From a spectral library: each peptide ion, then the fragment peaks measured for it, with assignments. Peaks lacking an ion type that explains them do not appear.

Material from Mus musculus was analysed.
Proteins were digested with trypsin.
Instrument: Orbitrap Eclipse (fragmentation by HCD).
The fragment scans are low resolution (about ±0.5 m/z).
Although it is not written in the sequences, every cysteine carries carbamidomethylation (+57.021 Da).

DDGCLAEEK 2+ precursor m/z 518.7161
203.1	39	a2
231.1	41	b2
258.1	25	y2-H2O
260.1	15	a3
276.1	27	y2
288.1	16	b3
405.2	25	y3
448.0	11	b4
476.2	88	y4
509.9	28	p-H2O 2+
589.3	88	y5
632.3	11	b6
749.3	27	y6
806.4	100	y7
807.6	20	y7 13C
Reliability: firm, 99%